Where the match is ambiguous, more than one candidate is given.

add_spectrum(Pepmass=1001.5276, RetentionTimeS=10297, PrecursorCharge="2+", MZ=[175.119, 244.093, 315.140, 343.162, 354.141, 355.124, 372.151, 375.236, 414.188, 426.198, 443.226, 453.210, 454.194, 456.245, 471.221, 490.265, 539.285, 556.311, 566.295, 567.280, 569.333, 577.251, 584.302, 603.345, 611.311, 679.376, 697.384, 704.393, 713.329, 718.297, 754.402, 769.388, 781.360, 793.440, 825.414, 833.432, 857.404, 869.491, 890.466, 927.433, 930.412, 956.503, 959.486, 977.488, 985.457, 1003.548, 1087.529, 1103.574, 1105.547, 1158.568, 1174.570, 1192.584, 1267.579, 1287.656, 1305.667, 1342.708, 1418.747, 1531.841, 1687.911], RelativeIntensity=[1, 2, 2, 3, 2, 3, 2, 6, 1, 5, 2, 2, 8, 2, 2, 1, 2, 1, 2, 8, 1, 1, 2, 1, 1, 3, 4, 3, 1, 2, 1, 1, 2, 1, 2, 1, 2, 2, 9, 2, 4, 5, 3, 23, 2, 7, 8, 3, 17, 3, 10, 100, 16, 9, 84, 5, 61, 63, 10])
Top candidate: QDAGVLLLSQSGETLDTVR (prob. 99%)
PTMs: none
Calculated mass: 2001.0378 Da
Explained intensity: 86%
Cleavages seen: 16 of 18
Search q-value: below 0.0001
Protein: glutamine--fructose-6-phosphate transaminase (isomerizing) (BN1205_024220, A0A0F7V0Q8)
Residues: 628-646
Organism: Toxoplasma gondii
Residues whose order the peaks leave open: Q1-D2, T17-V18
Peak labels: y(1) 175.119, b(2) 244.093, DAGV internal 343.162, b(4)-H2O 354.141, b(4)-NH3 355.124, b(4) 372.151, y(3) 375.236, a(5) 443.226, b(5)-H2O 453.210, b(5)-NH3 454.194, b(5) 471.221, y(4) 490.265, a(6) 556.311, b(6)-H2O 566.295, b(6)-NH3 567.280, b(6) 584.302, y(5) 603.345, b(7)-H2O 679.376, b(7) 697.384, y(6) 704.393, b(8)-NH3 793.440, y(7) 833.432, y(8) 890.466, y(9)-H2O 959.486, y(9) 977.488, y(10)-H2O 1087.529, y(10) 1105.547, y(11)-H2O 1174.570, y(11) 1192.584, y(12)-H2O 1287.656, y(12) 1305.667, y(13) 1418.747, y(14) 1531.841, y(16) 1687.911

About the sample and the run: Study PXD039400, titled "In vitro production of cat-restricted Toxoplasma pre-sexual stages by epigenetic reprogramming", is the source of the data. Species in the dataset: Homo sapiens and Toxoplasma gondii RH. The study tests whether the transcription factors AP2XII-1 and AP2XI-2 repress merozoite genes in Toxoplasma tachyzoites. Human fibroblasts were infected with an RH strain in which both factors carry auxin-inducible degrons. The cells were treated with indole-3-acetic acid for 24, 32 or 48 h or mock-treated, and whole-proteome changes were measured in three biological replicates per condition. Sample conditions: strain: RH AP2XII-1 mAID / AP2XI-2 mAID; material: infected human foreskin fibroblast cells; genotype: AP2XII-1 and AP2XI-2 conditional double knockdown (auxin-inducible degron); treatment: indole-3-acetic acid (AP2 depletion); time: 48 h; medium: DMEM with 10% fetal bovine serum. Protease used: trypsin. The mass spectrometer used for acquisition was Q Exactive HF.